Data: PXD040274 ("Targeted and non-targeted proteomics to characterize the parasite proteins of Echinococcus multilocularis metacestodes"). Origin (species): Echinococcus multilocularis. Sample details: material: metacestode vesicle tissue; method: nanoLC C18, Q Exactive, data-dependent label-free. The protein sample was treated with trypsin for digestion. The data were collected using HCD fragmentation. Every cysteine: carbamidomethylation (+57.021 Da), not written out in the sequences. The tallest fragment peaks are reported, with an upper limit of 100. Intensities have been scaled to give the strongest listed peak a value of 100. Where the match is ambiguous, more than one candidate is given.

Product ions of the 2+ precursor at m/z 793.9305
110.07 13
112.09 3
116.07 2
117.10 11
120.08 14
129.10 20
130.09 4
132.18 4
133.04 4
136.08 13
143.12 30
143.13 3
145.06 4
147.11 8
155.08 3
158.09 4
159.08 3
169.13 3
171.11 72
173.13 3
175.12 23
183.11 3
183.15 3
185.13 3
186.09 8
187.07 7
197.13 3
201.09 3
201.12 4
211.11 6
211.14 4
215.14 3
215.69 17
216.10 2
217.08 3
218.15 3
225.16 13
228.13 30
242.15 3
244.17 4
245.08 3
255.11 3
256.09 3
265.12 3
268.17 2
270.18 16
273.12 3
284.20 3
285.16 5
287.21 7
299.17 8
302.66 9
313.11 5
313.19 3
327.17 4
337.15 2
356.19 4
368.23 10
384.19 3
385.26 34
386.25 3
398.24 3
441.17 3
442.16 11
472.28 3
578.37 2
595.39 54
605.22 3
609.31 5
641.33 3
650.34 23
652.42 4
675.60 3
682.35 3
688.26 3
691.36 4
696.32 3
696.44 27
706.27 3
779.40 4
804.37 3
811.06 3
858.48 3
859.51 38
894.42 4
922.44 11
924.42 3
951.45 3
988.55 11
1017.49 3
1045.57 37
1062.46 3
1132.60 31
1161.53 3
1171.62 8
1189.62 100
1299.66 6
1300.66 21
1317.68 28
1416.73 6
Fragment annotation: y1 = 175.12 | y3 = 385.26 | y5 = 595.39 | y6 = 696.44 | y7 = 859.51 | y8 = 988.55 | y9 = 1045.57 | y10 = 1132.60 | y11 = 1189.62 | y12 = 1317.68 | b2 = 171.11 | b3 = 270.18 | b4 = 398.24 | b13 = 1299.66 | y1-NH3 = 158.09 | y3-NH3 = 368.23 | y5-NH3 = 578.37 | y11-H2O = 1171.62 | y12-NH3 = 1300.66 | y12-H2O++ = 650.34 | a2 = 143.12 | internal GS = 145.06 | internal GE-CO = 159.08 | internal PL-CO = 183.15 | internal QG = 186.09 | internal GE = 187.07 | internal PL = 211.14 | internal VQ = 228.13 | internal QGS-H2O = 255.11 | internal YT = 265.12 | internal QGS = 273.12 | internal VQG = 285.16 | internal AVQ = 299.17 | internal AVQG = 356.19 | imm(R-NH3) = 112.09 | imm(Y) = 136.08
Match: VAVQGSGEYTPLPIR (confident)
Modifications: none
Monoisotopic mass: 1585.8464 Da
Mass error: +0.0 ppm
Explained intensity: 69%
Cleavages seen: 12 of 14
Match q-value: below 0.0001
Measured neutral mass: 1585.846 Da
Stretches of unproven order: V1-A2, P11-L12